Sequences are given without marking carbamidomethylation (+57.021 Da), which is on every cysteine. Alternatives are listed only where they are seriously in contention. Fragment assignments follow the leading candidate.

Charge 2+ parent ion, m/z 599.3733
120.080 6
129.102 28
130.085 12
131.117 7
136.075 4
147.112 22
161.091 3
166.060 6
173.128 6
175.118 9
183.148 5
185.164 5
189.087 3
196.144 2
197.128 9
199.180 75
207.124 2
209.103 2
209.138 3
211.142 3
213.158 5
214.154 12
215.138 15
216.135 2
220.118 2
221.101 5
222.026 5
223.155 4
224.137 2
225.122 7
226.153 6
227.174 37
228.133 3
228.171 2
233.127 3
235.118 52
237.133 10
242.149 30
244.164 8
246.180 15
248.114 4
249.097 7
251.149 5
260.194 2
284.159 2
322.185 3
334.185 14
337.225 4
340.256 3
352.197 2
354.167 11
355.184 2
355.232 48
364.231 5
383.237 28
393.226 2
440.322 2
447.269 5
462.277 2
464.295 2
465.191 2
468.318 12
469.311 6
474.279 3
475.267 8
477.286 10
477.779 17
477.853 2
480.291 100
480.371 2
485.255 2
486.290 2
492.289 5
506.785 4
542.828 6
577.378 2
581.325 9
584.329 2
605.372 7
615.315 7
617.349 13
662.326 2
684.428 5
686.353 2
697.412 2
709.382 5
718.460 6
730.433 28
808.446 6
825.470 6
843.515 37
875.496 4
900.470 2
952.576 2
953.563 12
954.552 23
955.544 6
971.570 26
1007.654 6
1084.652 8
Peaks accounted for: [(147.112, "y1"), (246.180, "y2"), (383.237, "y3"), (480.291, "y4"), (617.349, "y5"), (730.433, "y6"), (843.515, "y7"), (971.570, "y8"), (486.290, "y8 2+"), (1084.652, "y9"), (542.828, "y9 2+"), (227.174, "b2"), (355.232, "b3"), (468.318, "b4"), (718.460, "b6"), (952.576, "b8"), (129.102, "y1-H2O"), (130.085, "y1-NH3"), (228.171, "y2-H2O"), (462.277, "y4-H2O"), (954.552, "y8-NH3"), (477.779, "y8-NH3 2+"), (337.225, "b3-H2O"), (199.180, "a2"), (440.322, "a4"), (207.124, "internal HP-CO"), (209.138, "internal HV-CO"), (214.154, "internal LQ-CO"), (223.155, "internal LH-CO"), (235.118, "internal HP"), (237.133, "internal HV"), (242.149, "internal LQ"), (251.149, "internal LH"), (334.185, "internal PHV"), (364.231, "internal LLH"), (492.289, "internal QLLH")]
Call: ILQLLHPHVK
Reliability: very strong
Also possible: -
Modifications: none
Elemental formula: C57H96N16O12
Theoretical neutral mass: 1196.7394 Da
Precursor error: -6.1 ppm
Residues the ladder does not order: none

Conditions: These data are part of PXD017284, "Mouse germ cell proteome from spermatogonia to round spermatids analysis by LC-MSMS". In terms of species, the sample is from Mus musculus. The sample: material: male germ cells; fraction: fraction 5. Cleaved with trypsin. Recorded with HCD fragmentation (instrument: Q Exactive HF).